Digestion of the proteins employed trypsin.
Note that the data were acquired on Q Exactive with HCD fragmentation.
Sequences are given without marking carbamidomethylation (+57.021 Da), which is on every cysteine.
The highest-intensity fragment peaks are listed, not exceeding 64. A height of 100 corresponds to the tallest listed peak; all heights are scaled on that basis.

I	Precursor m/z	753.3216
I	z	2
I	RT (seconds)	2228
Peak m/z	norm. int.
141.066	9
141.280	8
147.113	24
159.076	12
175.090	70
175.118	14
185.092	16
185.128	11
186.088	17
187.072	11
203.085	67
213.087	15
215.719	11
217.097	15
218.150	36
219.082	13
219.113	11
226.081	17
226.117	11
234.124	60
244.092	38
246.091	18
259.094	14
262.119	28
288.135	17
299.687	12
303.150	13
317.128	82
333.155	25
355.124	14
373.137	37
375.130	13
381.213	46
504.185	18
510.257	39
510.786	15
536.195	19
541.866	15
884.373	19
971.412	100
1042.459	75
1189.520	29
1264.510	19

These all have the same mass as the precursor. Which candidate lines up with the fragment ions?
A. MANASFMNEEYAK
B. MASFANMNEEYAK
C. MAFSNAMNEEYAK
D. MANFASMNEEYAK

D
A count of matched b and y ions gives 8 for A, 6 for B, 6 for C and 10 for D.

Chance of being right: 99%
Peak labels: {"internal-AS-H2O": 141.066, "y1": 147.113, "internal-AS": 159.076, "a2": 175.090, "internal-AN": 186.088, "b2": 203.085, "y2": 218.150, "internal-SM": 219.082, "internal-FA": 219.113, "internal-NE-H2O": 226.081, "internal-NF-CO": 234.124, "internal-NE": 244.092, "internal-MN": 246.091, "internal-EE": 259.094, "internal-NF": 262.119, "b3": 317.128, "internal-ANF": 333.155, "internal-NEE-H2O": 355.124, "internal-NEE": 373.137, "y3": 381.213, "y4": 510.257, "internal-NEEY": 536.195, "y7": 884.373, "y8": 971.412, "y9": 1042.459, "y10": 1189.520}